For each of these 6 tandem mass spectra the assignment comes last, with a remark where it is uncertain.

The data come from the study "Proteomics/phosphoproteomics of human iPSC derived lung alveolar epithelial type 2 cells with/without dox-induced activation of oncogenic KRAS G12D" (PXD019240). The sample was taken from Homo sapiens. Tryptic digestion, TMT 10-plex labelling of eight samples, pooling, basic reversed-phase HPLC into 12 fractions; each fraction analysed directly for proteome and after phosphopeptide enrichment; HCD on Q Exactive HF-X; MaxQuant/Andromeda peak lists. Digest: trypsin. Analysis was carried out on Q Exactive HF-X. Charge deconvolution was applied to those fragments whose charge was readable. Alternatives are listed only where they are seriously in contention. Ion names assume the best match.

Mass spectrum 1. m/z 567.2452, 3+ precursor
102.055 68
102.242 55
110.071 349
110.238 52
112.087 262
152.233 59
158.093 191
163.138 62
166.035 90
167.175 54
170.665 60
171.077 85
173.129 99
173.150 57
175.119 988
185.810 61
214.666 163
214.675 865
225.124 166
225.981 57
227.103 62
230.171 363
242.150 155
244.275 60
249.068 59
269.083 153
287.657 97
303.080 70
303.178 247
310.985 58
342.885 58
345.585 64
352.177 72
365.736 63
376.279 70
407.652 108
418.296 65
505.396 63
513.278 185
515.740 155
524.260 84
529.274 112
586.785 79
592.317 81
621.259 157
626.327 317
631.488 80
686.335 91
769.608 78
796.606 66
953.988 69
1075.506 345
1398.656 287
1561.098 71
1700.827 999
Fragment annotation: nothing assigned
Candidates: not identified

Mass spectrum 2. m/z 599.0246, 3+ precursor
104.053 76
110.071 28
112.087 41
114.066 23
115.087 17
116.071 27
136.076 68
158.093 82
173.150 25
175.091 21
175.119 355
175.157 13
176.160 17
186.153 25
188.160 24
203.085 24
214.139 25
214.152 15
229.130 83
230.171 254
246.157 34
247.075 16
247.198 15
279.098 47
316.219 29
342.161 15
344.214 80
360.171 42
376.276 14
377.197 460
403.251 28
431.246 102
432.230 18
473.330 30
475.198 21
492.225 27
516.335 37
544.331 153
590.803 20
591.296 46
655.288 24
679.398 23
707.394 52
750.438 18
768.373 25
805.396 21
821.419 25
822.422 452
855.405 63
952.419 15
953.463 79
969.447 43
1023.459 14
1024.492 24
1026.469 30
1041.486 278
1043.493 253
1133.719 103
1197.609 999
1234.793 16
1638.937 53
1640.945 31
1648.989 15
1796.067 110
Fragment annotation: nothing assigned
Candidates: no peptide assigned

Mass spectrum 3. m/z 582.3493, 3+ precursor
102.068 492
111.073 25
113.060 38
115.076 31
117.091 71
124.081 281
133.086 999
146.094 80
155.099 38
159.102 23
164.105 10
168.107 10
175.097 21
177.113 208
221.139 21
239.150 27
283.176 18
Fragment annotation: nothing assigned
Candidates: not identified

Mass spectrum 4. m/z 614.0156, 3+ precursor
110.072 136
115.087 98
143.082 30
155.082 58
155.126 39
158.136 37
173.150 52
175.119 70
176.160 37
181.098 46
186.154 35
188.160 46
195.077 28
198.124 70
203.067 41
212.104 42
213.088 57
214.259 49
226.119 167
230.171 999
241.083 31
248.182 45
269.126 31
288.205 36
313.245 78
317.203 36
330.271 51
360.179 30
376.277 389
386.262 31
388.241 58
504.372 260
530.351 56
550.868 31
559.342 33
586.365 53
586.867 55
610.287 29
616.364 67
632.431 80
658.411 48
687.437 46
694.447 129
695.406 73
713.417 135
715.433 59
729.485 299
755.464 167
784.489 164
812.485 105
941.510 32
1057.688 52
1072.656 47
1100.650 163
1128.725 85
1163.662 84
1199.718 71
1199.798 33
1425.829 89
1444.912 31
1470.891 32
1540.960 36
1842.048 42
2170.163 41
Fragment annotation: nothing assigned
Candidates: no peptide assigned

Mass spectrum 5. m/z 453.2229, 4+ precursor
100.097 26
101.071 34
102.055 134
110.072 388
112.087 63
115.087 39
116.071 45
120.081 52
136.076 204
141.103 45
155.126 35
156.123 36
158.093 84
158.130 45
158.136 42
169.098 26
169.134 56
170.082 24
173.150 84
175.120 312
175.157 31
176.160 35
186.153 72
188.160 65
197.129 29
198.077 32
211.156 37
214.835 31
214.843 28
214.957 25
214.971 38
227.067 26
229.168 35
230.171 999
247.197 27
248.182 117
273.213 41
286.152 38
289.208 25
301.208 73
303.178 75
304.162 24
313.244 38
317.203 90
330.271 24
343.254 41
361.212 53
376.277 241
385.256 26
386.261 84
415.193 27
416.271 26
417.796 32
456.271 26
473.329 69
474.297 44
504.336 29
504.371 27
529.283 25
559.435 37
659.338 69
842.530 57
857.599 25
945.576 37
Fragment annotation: nothing assigned
Candidates: unknown

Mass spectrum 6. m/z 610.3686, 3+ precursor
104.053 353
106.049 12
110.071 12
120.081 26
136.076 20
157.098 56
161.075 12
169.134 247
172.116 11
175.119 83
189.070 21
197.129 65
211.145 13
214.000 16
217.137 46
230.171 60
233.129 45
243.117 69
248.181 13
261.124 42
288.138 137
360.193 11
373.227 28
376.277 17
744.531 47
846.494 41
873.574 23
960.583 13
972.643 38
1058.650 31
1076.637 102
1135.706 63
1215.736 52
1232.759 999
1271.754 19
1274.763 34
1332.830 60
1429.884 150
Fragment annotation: 104.053: immonium M; 110.071: immonium H; 175.119: y1; 846.494: b7
Candidates:
1. (ac)-MVPHLLLLC(cam)LLPLVR (35%)
2. (tmt)-GRFTTYEIRVK(tmt) via the M+1 peak (30%)